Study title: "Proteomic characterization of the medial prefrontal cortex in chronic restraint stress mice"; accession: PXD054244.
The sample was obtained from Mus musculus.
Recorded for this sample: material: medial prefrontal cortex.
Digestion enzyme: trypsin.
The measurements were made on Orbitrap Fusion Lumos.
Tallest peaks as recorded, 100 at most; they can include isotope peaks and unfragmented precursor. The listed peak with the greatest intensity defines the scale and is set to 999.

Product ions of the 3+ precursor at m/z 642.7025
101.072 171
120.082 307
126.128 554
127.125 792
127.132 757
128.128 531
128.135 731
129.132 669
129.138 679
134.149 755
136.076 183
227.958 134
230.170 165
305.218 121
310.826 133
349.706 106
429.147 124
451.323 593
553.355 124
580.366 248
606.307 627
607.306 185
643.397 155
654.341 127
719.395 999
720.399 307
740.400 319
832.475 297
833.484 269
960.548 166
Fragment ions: immonium Q at 101.07, tag reporter at 126.13, tag reporter at 127.13, tag reporter at 127.13, tag reporter at 128.13, tag reporter at 128.14, tag reporter at 129.13, tag reporter at 129.14, tag reporter at 134.15, intact tag at 305.22, y1 at 451.32, y2 at 580.37, b3 at 606.31, b3 iso1 at 607.31, b4 at 719.40, b4 iso1 at 720.40, y3 at 740.40, b5 at 832.48, b5 iso1 at 833.48, b6 at 960.55
Peptide call: [TMTpro]-GEDLIQILC[Carbamidomethyl]EK[TMTpro], probability 0.99
Mass error: +3.5 ppm
Matched intensity: 86%
Bonds covered: 7 of 10
From protein: Hematopoietic progenitor cell antigen CD34 (Cd34, Q64314)
Taxon: Mus musculus
Order taken from the database: G1-D3